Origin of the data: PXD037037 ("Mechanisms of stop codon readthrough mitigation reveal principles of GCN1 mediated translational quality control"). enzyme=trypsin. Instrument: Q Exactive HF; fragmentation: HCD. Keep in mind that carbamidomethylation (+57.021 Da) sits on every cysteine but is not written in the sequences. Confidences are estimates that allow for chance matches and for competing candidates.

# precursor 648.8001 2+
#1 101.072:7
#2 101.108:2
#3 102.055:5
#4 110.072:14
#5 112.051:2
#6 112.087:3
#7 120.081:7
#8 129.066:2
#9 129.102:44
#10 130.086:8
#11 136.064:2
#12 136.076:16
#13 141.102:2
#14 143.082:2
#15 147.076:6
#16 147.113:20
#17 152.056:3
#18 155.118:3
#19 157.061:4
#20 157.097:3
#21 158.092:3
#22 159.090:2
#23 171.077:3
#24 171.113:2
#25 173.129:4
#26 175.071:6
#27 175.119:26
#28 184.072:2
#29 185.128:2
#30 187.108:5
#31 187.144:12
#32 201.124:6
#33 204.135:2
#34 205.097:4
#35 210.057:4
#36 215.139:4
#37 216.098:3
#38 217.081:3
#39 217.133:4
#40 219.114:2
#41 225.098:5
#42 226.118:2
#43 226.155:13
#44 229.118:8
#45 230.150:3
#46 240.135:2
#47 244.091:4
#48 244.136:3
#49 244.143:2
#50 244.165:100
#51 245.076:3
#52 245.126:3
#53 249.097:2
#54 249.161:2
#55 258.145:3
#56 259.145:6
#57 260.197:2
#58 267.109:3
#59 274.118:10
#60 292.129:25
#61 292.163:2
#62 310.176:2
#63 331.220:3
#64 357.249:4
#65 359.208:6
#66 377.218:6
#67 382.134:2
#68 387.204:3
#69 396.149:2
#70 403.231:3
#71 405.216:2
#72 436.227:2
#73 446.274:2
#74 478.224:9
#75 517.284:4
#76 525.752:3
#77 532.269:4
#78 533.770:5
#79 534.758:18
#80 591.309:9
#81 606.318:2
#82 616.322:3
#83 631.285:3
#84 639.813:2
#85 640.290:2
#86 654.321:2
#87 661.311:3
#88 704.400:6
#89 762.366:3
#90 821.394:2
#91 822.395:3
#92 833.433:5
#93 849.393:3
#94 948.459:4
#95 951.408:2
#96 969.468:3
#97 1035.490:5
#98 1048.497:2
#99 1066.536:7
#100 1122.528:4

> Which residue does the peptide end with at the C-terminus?
Arginine, written R.

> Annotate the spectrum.
102.06 -> imm E | 112.09 -> imm R-17 | 147.08 -> a2 | 157.06 -> b2-18 | 158.09 -> y1-17 | 175.07 -> b2 | 175.12 -> y1 | 244.09 -> b3-18 | 478.22 -> y4 | 591.31 -> y5 | 640.29 -> precursor-17(2+) | 704.40 -> y6 | 833.43 -> y7 | 948.46 -> y8 | 1035.49 -> y9 | 1122.53 -> y10

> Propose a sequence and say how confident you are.
SSSSDELISSER, probability 0.99
Further peaks fit a co-eluting peptide: TISHSQYQM[+15.9949]STEEIDR, charge 3, m/z 647.63; its peaks: 215.14 -> b2 | 403.23 -> y3 | 532.27 -> y4 | 654.32 -> b6 | 661.31 -> y5 | 762.37 -> y6 | 849.39 -> y7